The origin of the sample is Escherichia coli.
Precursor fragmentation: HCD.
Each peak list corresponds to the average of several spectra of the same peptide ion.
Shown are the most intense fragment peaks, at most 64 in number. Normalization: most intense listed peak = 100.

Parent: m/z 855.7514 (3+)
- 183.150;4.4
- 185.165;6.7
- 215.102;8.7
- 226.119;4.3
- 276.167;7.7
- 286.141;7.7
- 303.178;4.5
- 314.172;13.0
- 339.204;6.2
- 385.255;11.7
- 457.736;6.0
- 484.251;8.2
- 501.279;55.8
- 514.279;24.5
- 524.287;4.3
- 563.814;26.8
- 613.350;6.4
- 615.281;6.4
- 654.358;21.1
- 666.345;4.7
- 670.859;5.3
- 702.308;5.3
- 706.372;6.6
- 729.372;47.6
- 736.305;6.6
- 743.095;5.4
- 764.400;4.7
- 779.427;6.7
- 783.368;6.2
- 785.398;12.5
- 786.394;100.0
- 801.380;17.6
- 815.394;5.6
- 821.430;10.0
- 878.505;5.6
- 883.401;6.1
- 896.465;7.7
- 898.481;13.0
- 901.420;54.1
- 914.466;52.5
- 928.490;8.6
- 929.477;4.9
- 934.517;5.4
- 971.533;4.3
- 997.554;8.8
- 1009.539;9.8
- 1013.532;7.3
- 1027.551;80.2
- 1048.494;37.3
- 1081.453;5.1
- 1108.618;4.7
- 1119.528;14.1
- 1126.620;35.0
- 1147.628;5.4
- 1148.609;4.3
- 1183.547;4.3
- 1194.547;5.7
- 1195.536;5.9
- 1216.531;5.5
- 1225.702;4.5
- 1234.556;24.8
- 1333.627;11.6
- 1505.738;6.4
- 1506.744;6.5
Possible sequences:
1) VMSM[+15.9949]VDS[+42.0106]VLLVVDAFDGPMPQTR: 50%
2) VM[+15.9949]SMVDS[+42.0106]VLLVVDAFDGPMPQTR: 40%
Organism: Escherichia coli
Ion assignments under the best match:
- 183.150;4.4 "n/a"
- 185.165;6.7 "n/a"
- 215.102;8.7 "int VD"
- 226.119;4.3 "int PQ"
- 276.167;7.7 "y2"
- 286.141;7.7 "int VDA"
- 303.178;4.5 "n/a"
- 314.172;13.0 "int VVD"
- 339.204;6.2 "n/a"
- 385.255;11.7 "n/a"
- 457.736;6.0 "n/a"
- 484.251;8.2 "y4-NH3"
- 501.279;55.8 "y4"
- 514.279;24.5 "n/a"
- 524.287;4.3 "n/a"
- 563.814;26.8 "n/a"
- 613.350;6.4 "n/a"
- 615.281;6.4 "b6-CH4SO"
- 654.358;21.1 "n/a"
- 666.345;4.7 "n/a"
- 670.859;5.3 "n/a"
- 702.308;5.3 "n/a"
- 706.372;6.6 "n/a"
- 729.372;47.6 "y6"
- 736.305;6.6 "n/a"
- 743.095;5.4 "n/a"
- 764.400;4.7 "n/a"
- 779.427;6.7 "n/a"
- 783.368;6.2 "n/a"
- 785.398;12.5 "n/a"
- 786.394;100.0 "y7"
- 801.380;17.6 "n/a"
- 815.394;5.6 "n/a"
- 821.430;10.0 "n/a"
- 878.505;5.6 "n/a"
- 883.401;6.1 "n/a"
- 896.465;7.7 "n/a"
- 898.481;13.0 "n/a"
- 901.420;54.1 "y8"
- 914.466;52.5 "n/a"
- 928.490;8.6 "n/a"
- 929.477;4.9 "n/a"
- 934.517;5.4 "n/a"
- 971.533;4.3 "n/a"
- 997.554;8.8 "n/a"
- 1009.539;9.8 "n/a"
- 1013.532;7.3 "n/a"
- 1027.551;80.2 "n/a"
- 1048.494;37.3 "y9"
- 1081.453;5.1 "n/a"
- 1108.618;4.7 "n/a"
- 1119.528;14.1 "y10"
- 1126.620;35.0 "n/a"
- 1147.628;5.4 "n/a"
- 1148.609;4.3 "n/a"
- 1183.547;4.3 "n/a"
- 1194.547;5.7 "n/a"
- 1195.536;5.9 "n/a"
- 1216.531;5.5 "n/a"
- 1225.702;4.5 "n/a"
- 1234.556;24.8 "y11"
- 1333.627;11.6 "y12"
- 1505.738;6.4 "n/a"
- 1506.744;6.5 "n/a"